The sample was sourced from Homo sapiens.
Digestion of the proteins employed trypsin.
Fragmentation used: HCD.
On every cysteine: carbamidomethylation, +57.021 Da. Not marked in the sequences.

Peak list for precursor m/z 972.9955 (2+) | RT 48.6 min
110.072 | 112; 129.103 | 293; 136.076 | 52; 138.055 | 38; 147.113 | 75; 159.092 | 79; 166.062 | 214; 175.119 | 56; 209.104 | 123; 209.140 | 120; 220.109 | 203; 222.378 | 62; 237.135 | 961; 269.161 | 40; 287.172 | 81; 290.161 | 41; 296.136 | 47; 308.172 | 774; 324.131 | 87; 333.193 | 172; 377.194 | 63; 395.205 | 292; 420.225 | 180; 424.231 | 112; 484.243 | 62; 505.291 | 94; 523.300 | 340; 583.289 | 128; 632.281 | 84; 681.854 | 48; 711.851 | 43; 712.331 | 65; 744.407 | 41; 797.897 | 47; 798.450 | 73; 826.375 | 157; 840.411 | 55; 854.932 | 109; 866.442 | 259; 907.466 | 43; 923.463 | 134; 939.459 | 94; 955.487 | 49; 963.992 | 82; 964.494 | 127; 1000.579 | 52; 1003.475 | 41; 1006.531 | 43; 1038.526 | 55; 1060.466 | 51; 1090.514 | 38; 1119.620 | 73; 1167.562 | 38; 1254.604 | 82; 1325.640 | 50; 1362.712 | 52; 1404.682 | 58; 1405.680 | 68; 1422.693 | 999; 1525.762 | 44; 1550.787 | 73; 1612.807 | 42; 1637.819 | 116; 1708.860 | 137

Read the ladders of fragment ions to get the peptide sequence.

Precursor m/z 972.9955 at 2+ works out to 1943.976 Da neutral mass.

Series: y; read from: C-terminus; start: water plus a proton (19.018):
y1 147.113: +128.095 = K
y2 333.193: +186.080 = W
y3 420.225: +87.032 = S
y4 583.289: +163.064 = Y
y5 712.331: +129.042 = E
y6 826.375: +114.044 = N
y7 939.459: +113.084 = L/I
y8 1038.526: +99.067 = V
y9 1167.562: +129.036 = E
y10 1254.604: +87.042 = S
y11 1325.640: +71.036 = A
y12 1422.693: +97.053 = P
y13 1550.787: +128.094 = K
y14 1637.819: +87.032 = S
y15 1708.860: +71.041 = A
Difference between MH+ and the last y ion: 236.12 = a gap that may be H + V (this step gives no order)

b ladder from the N-terminus, baseline proton = 1.007:
b2 237.135: +236.128 = a gap that may be H + V (this step gives no order)
b3 308.172: +71.037 = A
b4 395.205: +87.033 = S
b5 523.300: +128.095 = K
b? 907.466: +384.166 = an open gap
b? 1006.531: +99.065 = V
b? 1119.620: +113.089 = L/I
b? 1362.712: +243.092 = a gap that may be D + Q, or E + N, or G + W (this step gives no order)
b? 1525.762: +163.050 = Y
b? 1612.807: +87.045 = S
From the last b ion up to MH+ less water: 314.17 = a gap that may be K + W (this step gives no order)

So far the sequence reads (236.128 Da)ASKPASEVLNEYSWK, with masses in place of the unread parts. Read L as L or I.

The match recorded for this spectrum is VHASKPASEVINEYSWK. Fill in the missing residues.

236.128: VH, 236.127 by calculation
The peptide's calculated mass is 1943.974 Da.

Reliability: 0.99
Fragment assignments: 147.113 y1; 333.193 y2; 420.225 y3; 583.289 y4; 712.331 y5; 826.375 y6; 939.459 y7; 1038.526 y8; 1167.562 y9; 1254.604 y10; 1325.640 y11; 1422.693 y12; 711.851 y12^2; 1550.787 y13; 1637.819 y14; 1708.860 y15; 854.932 y15^2; 923.463 y16^2; 237.135 b2; 308.172 b3; 395.205 b4; 523.300 b5; 907.466 b9; 1006.531 b10; 1119.620 b11; 1362.712 b13; 681.854 b13^2; 1525.762 b14; 1612.807 b15; 129.103 y1-18; 1404.682 y12-18; 290.161 b3-18; 377.194 b4-18; 505.291 b5-18; 797.897 b15-18^2; 209.140 a2; 963.992 p-18^2; 209.104 HA internal; 269.161 ASK-18 internal; 287.172 ASK internal; 296.136 HAS internal; 424.231 HASK internal; 484.243 PASEV internal; 110.072 imm. H; 136.076 imm. Y; 159.092 imm. W; 964.494 p-18^2 M+1; 1405.680 y12-18 M+1